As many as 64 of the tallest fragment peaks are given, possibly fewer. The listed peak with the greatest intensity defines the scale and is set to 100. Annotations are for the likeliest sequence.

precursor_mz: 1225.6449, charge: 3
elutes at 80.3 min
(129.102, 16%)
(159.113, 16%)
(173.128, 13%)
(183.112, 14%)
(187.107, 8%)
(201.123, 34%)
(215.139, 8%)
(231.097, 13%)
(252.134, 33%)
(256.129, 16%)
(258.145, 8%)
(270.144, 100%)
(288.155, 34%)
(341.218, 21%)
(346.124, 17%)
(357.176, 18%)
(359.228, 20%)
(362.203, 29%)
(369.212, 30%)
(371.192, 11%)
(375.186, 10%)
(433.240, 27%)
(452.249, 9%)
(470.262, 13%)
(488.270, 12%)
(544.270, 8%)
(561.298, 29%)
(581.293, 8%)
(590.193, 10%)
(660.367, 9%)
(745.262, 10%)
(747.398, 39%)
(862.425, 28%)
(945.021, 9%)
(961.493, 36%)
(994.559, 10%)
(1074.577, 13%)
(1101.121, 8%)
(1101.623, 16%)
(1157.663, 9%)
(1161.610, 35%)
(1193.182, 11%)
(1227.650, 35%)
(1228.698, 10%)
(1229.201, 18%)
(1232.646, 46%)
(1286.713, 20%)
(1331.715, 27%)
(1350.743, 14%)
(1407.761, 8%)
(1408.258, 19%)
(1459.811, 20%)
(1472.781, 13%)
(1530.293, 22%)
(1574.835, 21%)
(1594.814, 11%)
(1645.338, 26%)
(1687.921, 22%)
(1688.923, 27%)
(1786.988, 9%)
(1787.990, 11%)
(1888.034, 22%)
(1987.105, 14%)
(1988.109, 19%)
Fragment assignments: 362.20 [y3 +SQK]; 433.24 [y4 +A]; 561.30 [y5 +Q]; 660.37 [y6 +V]; 747.40 [y7 +S]; 862.43 [y8 +D]; 961.49 [y9 +V]; 1074.58 [y10 +I]; 1161.61 [y11 +S]; 1232.65 [y12 +A]; 1331.72 [y13 +V]; 1459.81 [y14 +K]; 1574.84 [y15 +D]; 1687.92 [y16 +L]; 1786.99 [y17 +V]; 1888.03 [y18 +T]; 1987.11 [y19 +V]; 1101.12 [y21++ +TI]; 1157.66 [y22++ +L]; 1193.18 [y23++ +A]; 1228.70 [y24++ +A]; 1407.76 [y27++ +DQD]; 201.12 [b2 +LS]; 288.16 [b3 +S]; 488.27 [b5 +VT]; 129.10 [y1-H2O]; 258.15 [y2-NH3]; 544.27 [y5-NH3]; 183.11 [b2-H2O]; 270.14 [b3-H2O]; 369.21 [b4-H2O]; 470.26 [b5-H2O]; 173.13 [a2]; 159.11 [internal SV-CO]; 187.11 [internal SV]; 215.14 [internal LT]; 231.10 [internal TE]; 346.12 [internal TED]; 371.19 [internal DAAL]; 375.19 [internal SSVT]; 1101.62 [y21++ isotope]; 1229.20 [y24++ isotope]; 1408.26 [y27++ isotope]; 1688.92 [y16 isotope]; 1787.99 [y17 isotope]; 1988.11 [y19 isotope]
Candidate sequences:
1. LSSVTEDEDQDAALTIVTVLDKVASIVDSVQASQK (prob. 0.99)
PTMs: none
Formula: C156H264N40O61
Monoisotopic mass: 3673.8786 Da
Error: +9.3 ppm
Backbone bonds with an ion: 25 of 34
Order not shown by the fragments: L1-S2, V4-T5, E6-E8, D9-D11, T15-I16, S33-K35

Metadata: The sample was obtained from Homo sapiens. Sample details: clinical group: histologically normal; time: fetal; material: heart; extract: basic reversed-phase peptide fractionation; method: basic reversed-phase fractionation, LTQ Orbitrap Elite; fraction: 16. The enzyme used for digestion was trypsin. Fragmentation: HCD.